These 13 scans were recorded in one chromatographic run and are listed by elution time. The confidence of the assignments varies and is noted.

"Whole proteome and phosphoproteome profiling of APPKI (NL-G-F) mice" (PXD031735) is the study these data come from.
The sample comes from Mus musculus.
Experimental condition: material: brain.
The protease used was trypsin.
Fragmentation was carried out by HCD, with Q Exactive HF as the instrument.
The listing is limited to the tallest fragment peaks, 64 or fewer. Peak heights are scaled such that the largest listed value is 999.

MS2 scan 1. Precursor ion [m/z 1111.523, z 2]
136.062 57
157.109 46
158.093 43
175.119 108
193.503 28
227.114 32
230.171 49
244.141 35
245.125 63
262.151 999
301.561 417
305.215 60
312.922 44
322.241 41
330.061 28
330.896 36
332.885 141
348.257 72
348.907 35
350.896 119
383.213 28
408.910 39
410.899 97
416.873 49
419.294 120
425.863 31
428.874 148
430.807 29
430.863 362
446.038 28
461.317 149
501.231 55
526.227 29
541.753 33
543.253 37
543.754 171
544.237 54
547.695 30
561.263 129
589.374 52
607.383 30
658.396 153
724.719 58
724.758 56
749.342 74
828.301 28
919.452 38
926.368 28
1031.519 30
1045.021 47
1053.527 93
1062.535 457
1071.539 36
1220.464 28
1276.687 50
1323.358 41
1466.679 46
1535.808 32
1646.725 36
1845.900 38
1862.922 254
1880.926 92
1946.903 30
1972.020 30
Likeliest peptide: (tmtpro)-RQS(ph)SGSTTNVASTPSDSR
Posterior probability: 0.90
Lower-ranked matches: none
Peak annotations:
y1 175.12
y2 262.15
y5 561.26
y7 749.34
y9 919.45
y15 1466.68
b1 461.32
b2 589.37
y1-18 157.11
y1-17 158.09
y2-18 244.14
y2-17 245.13
y5-18 543.25
y5-17 544.24
b3-98 658.40
b16-98 1862.92
precursor-98^2 1062.54
cleaved tag 305.22

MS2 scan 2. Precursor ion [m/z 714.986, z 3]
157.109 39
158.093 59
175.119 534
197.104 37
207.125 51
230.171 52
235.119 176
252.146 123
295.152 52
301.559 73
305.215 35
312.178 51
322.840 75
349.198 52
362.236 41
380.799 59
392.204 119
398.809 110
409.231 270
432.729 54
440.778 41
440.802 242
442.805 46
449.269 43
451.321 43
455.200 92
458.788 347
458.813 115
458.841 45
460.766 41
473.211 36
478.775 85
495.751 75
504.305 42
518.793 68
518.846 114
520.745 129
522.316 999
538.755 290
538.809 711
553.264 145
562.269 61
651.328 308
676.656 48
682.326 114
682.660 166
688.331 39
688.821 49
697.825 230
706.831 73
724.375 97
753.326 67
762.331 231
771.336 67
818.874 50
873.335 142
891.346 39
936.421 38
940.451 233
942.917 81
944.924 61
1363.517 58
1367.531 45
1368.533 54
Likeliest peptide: (tmtpro)-GSSDGRGS(ph)DSESDLPHR
Posterior probability: 0.99
Lower-ranked matches: none
Peak annotations:
y1 175.12
y2 312.18
y3 409.23
y4 522.32
y6 724.38
y8 940.45
b1 362.24
b2 449.27
b4 651.33
b6^2 432.73
y1-18 157.11
y1-17 158.09
y2-17 295.15
y3-17 392.20
y4-18 504.31
y13-98^2 697.83
b8-98^2 495.75
b9-98^2 553.26
b13-98^2 762.33
b14-98^2 818.87
precursor-98^3 682.33
PH-28 internal 207.13
PH internal 235.12
cleaved tag 305.22
precursor-98^3+i 682.66

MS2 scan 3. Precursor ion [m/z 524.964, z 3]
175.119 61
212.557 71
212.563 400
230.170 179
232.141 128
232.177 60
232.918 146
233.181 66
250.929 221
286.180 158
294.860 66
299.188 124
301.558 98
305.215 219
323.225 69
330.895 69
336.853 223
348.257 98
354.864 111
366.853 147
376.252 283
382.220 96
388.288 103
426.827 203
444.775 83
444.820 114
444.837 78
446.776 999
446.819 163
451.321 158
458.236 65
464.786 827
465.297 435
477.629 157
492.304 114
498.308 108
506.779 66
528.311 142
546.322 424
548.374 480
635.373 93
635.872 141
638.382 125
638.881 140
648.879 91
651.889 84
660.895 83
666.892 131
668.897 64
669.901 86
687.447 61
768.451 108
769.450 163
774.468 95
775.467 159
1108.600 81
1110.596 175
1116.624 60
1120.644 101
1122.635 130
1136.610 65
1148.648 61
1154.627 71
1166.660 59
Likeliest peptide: (tmtpro)-ATS(ph)PQRPK(tmtpro)
Posterior probability: 0.90
Lower-ranked matches: (tmtpro)-AT(ph)SPQRPK(tmtpro) - 0.10
The fragments leave the site open.
Peak annotations for the leading candidate:
y1 451.32
y2 548.37
y5^2 465.30
b1 376.25
y3-17 687.45
b3-98 546.32
a1 348.26
precursor-98^3 492.30
PQR internal 382.22
cleaved tag 305.22

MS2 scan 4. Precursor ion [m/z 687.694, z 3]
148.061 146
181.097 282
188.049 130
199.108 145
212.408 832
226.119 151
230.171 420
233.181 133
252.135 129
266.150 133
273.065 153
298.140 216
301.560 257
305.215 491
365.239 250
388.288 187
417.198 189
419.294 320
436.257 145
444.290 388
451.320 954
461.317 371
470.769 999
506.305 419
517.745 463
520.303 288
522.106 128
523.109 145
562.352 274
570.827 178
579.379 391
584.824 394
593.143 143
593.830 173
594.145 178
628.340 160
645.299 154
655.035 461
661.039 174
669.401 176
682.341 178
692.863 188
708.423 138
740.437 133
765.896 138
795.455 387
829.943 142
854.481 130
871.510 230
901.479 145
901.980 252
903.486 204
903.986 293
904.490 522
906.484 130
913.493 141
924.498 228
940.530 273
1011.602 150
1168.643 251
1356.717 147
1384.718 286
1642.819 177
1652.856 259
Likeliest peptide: (tmtpro)-RPQANS(ph)VESEQK(tmtpro)
Posterior probability: 0.99
Lower-ranked matches: none
Peak annotations:
y1 451.32
y2 579.38
y3 708.42
y4 795.46
y5 924.50
b1 461.32
b5 871.51
b5^2 436.26
y2-17 562.35
y5-18 906.48
b3-17 669.40
b4-17 740.44
b5-17 854.48
b6-98 940.53
b6-98^2 470.77
b7-98^2 520.30
b8-98 1168.64
b8-98^2 584.82
b9-98^2 628.34
b10-98 1384.72
b10-98^2 692.86
precursor-98^3 655.04
PQ internal 226.12
cleaved tag 305.22

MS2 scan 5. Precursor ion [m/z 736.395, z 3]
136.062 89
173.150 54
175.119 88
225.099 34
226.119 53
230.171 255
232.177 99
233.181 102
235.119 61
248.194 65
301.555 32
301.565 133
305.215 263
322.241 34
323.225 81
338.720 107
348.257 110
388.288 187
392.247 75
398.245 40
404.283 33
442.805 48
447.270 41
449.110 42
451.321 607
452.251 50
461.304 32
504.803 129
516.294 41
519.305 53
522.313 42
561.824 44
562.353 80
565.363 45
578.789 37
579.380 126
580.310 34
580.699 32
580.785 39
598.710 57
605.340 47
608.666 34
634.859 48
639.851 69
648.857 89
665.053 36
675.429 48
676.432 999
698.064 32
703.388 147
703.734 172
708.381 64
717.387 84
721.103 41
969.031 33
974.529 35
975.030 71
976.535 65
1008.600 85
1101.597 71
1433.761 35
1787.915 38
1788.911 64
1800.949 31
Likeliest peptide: (tmtpro)-SK(tmtpro)S(ph)DNSSHPQK(tmtpro)
Posterior probability: 0.95
Lower-ranked matches: (tmtpro)-S(ph)K(tmtpro)SDNSSHPQK(tmtpro) - 0.05
The fragments leave the site open.
Peak annotations for the leading candidate:
y1 451.32
y2 579.38
y3 676.43
y3^2 338.72
y7 1101.60
b1 392.25
y2-17 562.35
b3-17 974.53
b4-98 1008.60
b4-98^2 504.80
b5-98^2 561.82
b6-98^2 605.34
b7-98^2 648.86
b8-98 1433.76
b8-98^2 717.39
precursor-98^3 703.73
SH internal 225.10
PQ internal 226.12
HP internal 235.12
cleaved tag 305.22

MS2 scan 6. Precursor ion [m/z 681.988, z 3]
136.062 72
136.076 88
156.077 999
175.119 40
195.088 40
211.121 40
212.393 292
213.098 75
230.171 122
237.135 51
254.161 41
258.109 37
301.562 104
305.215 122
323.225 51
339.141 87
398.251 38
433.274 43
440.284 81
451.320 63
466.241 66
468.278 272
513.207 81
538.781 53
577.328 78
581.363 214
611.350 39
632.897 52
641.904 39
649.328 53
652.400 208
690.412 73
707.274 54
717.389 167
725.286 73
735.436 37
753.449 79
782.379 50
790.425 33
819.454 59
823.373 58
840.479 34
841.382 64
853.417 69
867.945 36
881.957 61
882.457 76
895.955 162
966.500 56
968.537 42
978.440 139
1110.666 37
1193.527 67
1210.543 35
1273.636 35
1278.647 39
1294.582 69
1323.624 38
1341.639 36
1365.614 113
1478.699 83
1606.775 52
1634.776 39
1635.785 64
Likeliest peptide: (tmtpro)-YLATSQPRPDSSGS(ph)GH
Posterior probability: 0.60
Lower-ranked matches: (tmtpro)-YLATSQPRPDSS(ph)GSGH - 0.25; (tmtpro)-YLATSQPRPDS(ph)SGSGH - 0.10
The fragments leave the site open.
Peak annotations for the leading candidate:
y1 156.08
y2 213.10
b1 468.28
b2 581.36
b3 652.40
b4 753.45
b5 840.48
b6 968.54
b8^2 611.35
b10^2 717.39
y2-18 195.09
y4-98 339.14
y6-98 513.21
y8-98 725.29
y10-98 978.44
y12-98 1193.53
y13-98 1294.58
y14-98 1365.61
y15-98 1478.70
b4-18 735.44
b15-98^2 895.96
a1 440.28
precursor-98^3 649.33
PR internal 254.16
PRPD internal 466.24
Imm-Y 136.08
cleaved tag 305.22

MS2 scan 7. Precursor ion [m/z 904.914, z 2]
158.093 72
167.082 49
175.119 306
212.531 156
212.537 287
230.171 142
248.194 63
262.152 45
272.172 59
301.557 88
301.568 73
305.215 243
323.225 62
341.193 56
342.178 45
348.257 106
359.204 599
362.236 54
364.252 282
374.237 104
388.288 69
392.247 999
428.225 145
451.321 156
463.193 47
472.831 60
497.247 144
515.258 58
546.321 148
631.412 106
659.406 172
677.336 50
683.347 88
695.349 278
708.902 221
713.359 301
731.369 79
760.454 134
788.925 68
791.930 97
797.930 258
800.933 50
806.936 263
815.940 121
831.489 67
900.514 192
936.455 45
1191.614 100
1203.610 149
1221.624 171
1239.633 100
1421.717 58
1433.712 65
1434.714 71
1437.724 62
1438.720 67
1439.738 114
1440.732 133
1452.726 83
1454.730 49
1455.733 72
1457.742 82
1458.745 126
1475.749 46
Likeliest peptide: (tmtpro)-SPGLTAS(ph)PTSS(ph)PSR
Posterior probability: 0.98
Lower-ranked matches: none
Peak annotations:
y1 175.12
y2 262.15
y3 359.20
b1 392.25
b3 546.32
b4 659.41
b5 760.45
b6 831.49
y1-17 158.09
y3-18 341.19
y3-17 342.18
y4-98 428.23
y5-98 515.26
y7-98 713.36
b7-98 900.51
a1 364.25
a4 631.41
cleaved tag 305.22

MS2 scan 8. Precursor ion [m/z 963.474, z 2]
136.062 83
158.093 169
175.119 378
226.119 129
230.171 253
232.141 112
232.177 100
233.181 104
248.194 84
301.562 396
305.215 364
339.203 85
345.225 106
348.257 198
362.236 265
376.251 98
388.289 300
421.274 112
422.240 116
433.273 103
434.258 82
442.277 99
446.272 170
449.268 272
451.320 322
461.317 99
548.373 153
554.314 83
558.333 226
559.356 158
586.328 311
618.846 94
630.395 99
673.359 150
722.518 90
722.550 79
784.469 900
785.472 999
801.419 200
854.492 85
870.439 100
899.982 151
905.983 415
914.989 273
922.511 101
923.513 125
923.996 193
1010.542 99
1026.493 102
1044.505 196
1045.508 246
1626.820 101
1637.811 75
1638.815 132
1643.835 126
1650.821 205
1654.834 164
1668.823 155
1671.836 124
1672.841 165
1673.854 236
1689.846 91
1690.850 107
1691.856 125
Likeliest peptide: (tmtpro)-GSHSQSSS(ph)PGALTLGR
Posterior probability: 0.85
Lower-ranked matches: (tmtpro)-GSHSQS(ph)SSPGALTLGR - 0.05; (tmtpro)-GSHSQSS(ph)SPGALTLGR - 0.05
The fragments leave the site open.
Peak annotations for the leading candidate:
y1 175.12
y2 232.14
y3 345.23
y4 446.27
y5 559.36
y6 630.40
y8 784.47
b1 362.24
b2 449.27
b3 586.33
b4 673.36
b5 801.42
y1-17 158.09
b6-18 870.44
b8-98 1044.51
a2 421.27
a3 558.33
PGA internal 226.12
PGAL internal 339.20
cleaved tag 305.22
b8-98+i 1045.51

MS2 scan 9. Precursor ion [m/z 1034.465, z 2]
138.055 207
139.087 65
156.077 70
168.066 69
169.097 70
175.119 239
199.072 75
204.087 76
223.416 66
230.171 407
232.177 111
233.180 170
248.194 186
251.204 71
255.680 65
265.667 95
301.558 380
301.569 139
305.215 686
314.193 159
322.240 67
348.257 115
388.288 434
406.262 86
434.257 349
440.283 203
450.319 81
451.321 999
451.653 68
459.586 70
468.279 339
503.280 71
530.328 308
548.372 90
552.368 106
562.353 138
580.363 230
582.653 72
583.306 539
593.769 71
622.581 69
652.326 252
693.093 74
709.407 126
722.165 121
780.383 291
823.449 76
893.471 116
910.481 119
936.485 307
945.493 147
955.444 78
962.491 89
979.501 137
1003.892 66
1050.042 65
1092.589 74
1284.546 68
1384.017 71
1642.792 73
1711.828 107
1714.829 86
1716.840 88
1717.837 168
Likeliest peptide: (tmtpro)-YDS(ph)QLS(ph)SNEEK(tmtpro)
Posterior probability: 0.95
Lower-ranked matches: none
Peak annotations:
y1 451.32
y2 580.36
y3 709.41
y4 823.45
y5 910.48
b1 468.28
b2 583.31
y2-18 562.35
y6-98 979.50
y7-98 1092.59
b3-98 652.33
b4-98 780.38
b5-98 893.47
a1 440.28
cleaved tag 305.22

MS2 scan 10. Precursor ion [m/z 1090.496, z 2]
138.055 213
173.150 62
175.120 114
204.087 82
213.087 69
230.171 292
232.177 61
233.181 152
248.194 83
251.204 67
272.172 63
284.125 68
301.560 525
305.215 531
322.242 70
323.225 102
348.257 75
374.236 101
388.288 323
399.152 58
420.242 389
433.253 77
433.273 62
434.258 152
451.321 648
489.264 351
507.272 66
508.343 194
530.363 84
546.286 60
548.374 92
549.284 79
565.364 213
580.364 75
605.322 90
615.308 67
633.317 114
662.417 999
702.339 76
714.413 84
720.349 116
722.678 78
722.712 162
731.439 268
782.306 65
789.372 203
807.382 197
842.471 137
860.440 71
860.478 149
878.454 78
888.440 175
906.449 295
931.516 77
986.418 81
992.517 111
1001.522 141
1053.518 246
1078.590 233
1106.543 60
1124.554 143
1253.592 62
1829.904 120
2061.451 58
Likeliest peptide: (tmtpro)-DSGS(ph)SSVFAES(ph)PGGK(tmtpro)
Posterior probability: 0.40
Lower-ranked matches: (tmtpro)-DSGSS(ph)SVFAES(ph)PGGK(tmtpro) - 0.25; (tmtpro)-DS(ph)GSSSVFAES(ph)PGGK(tmtpro) - 0.25; (tmtpro)-DSGSSS(ph)VFAES(ph)PGGK(tmtpro) - 0.05
The fragments leave the site open.
Peak annotations for the leading candidate:
y1 451.32
y2 508.34
y3 565.36
y4 662.42
b1 420.24
b2 507.27
y5-98 731.44
y6-98 860.48
y7-98 931.52
y8-98 1078.59
b2-18 489.26
b3-18 546.29
b4-98 633.32
b5-98 720.35
b6-98 807.38
b7-98 906.45
b7-18 986.42
b8-98 1053.52
b9-98 1124.55
b10-98 1253.59
cleaved tag 305.22

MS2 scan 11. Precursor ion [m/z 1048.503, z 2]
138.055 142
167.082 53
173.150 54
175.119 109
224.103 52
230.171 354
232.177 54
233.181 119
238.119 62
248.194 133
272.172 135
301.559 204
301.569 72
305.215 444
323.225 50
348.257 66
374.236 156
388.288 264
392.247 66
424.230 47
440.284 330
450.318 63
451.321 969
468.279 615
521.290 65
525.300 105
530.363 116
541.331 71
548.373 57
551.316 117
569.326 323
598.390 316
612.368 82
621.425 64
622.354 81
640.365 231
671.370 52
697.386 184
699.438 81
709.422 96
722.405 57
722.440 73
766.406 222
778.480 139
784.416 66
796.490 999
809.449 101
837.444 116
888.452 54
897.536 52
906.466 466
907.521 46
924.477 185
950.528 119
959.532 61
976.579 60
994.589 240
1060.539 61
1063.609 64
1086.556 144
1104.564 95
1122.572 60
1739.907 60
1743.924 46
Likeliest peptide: (tmtpro)-YTAGS(ph)AS(ph)PTPTFK(tmtpro)
Posterior probability: 0.75
Lower-ranked matches: (tmtpro)-YTAGSAS(ph)PT(ph)PTFK(tmtpro) - 0.20
The fragments leave the site open.
Peak annotations for the leading candidate:
y1 451.32
y2 598.39
y3 699.44
y4 796.49
y5 897.54
y6 994.59
b1 468.28
b2 569.33
b3 640.37
b4 697.39
y4-18 778.48
y6-18 976.58
y7-98 1063.61
b2-18 551.32
b3-18 622.35
b5-98 766.41
b6-98 837.44
a1 440.28
a2 541.33
a3 612.37
cleaved tag 305.22

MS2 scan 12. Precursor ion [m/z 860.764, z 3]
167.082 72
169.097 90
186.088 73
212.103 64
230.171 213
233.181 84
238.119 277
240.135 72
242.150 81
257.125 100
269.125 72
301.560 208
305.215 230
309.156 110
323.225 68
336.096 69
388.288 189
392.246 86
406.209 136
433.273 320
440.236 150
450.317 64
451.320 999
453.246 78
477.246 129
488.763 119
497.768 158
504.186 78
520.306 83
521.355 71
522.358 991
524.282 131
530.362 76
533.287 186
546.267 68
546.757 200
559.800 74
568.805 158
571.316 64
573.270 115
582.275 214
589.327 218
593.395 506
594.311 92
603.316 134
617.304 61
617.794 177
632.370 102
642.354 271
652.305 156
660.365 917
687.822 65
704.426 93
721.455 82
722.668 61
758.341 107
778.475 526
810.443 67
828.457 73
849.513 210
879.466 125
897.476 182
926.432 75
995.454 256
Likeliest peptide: (tmtpro)-QSS(ph)APAS(ph)PAASAAGLAGQAAK(tmtpro)
Posterior probability: 0.98
Lower-ranked matches: none
Peak annotations:
y1 451.32
y2 522.36
y3 593.40
y4 721.46
y5 778.48
y6 849.51
b1 433.27
b2 520.31
b4 758.34
b6 926.43
y4-17 704.43
b3-98 589.33
b4-98 660.37
b6-98 828.46
b7-98 995.45
AP internal 169.10
GQ internal 186.09
APA internal 240.14
AGL internal 242.15
AGQ internal 257.13
S(ph)AP internal 336.10
PAS(ph)PA internal 504.19
cleaved tag 305.22

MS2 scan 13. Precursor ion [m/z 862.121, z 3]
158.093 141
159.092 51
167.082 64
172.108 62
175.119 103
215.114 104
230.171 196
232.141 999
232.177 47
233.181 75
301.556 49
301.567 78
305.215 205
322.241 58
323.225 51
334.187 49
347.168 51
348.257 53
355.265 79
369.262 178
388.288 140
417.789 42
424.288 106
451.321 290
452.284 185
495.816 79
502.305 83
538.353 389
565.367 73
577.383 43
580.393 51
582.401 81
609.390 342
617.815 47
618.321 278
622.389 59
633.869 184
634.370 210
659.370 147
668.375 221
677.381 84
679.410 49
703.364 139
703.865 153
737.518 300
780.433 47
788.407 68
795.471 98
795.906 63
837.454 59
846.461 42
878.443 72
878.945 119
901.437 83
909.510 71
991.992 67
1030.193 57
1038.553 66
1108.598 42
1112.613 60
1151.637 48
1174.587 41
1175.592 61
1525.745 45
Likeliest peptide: (tmtpro)-K(tmtpro)PSS(ph)ETDIENWASK(tmtpro)
Posterior probability: 0.70
Lower-ranked matches: (tmtpro)-K(tmtpro)PS(ph)SETDIENWASK(tmtpro) - 0.30
The fragments leave the site open.
Peak annotations for the leading candidate:
y1 451.32
y2 538.35
y3 609.39
y4 795.47
y5 909.51
y6 1038.55
y7 1151.64
b1 737.52
b1^2 369.26
b2^2 417.79
b4-98^2 495.82
b7-98^2 668.38
b10-98^2 846.46
Imm-W 159.09
cleaved tag 305.22